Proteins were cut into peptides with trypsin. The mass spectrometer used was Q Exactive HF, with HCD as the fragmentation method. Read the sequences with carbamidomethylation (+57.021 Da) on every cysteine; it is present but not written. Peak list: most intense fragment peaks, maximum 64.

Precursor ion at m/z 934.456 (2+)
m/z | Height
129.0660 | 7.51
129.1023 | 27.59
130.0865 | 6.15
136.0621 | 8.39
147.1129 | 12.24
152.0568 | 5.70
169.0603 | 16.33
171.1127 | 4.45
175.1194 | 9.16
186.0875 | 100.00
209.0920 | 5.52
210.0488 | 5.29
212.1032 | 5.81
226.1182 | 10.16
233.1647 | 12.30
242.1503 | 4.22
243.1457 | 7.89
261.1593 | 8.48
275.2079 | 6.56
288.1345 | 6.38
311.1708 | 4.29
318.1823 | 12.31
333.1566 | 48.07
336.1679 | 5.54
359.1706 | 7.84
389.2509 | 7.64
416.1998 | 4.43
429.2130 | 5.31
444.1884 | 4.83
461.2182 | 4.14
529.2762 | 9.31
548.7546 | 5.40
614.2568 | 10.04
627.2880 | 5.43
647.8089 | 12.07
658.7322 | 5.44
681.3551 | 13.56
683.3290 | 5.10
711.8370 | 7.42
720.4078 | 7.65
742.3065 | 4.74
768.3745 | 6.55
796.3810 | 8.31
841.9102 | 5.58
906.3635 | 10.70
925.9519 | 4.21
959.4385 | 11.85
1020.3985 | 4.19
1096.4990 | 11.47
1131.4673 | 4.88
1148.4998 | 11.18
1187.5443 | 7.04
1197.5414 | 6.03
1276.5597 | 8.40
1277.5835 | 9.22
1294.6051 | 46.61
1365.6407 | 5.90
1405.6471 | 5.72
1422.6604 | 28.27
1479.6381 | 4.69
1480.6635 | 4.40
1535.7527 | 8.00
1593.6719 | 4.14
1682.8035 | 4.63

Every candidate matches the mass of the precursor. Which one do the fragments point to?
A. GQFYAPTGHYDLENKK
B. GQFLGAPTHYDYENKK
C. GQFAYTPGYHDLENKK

B, GQFLGAPTHYDYENKK. Matched ions (b and y): 12 for A, 24 for B and 11 for C.

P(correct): 99%
Fragment ions: 129.0660: internal GA; 129.1023: y(1)-H2O; 130.0865: y(1)-NH3; 147.1129: y(1); 169.0603: b(2)-NH3; 171.1127: internal LG; 186.0875: b(2); 226.1182: internal GAP; 233.1647: internal FL-CO; 242.1503: internal LGA; 243.1457: internal NK; 261.1593: internal FL; 275.2079: y(2); 318.1823: internal FLG; 333.1566: b(3); 336.1679: internal PTH; 389.2509: y(3); 429.2130: b(4)-NH3; 548.7546: y(8)²⁺; 614.2568: internal PTHYD; 647.8089: y(10)²⁺; 681.3551: y(5); 683.3290: y(11)²⁺; 711.8370: y(12)²⁺; 768.3745: y(13)²⁺; 796.3810: y(6); 841.9102: y(14)²⁺; 925.9519: precursor-NH3²⁺; 959.4385: y(7); 1096.4990: y(8); 1187.5443: b(11); 1197.5414: y(9); 1277.5835: y(10)-NH3; 1294.6051: y(10); 1365.6407: y(11); 1405.6471: y(12)-NH3; 1422.6604: y(12); 1479.6381: b(13); 1535.7527: y(13); 1593.6719: b(14); 1682.8035: y(14)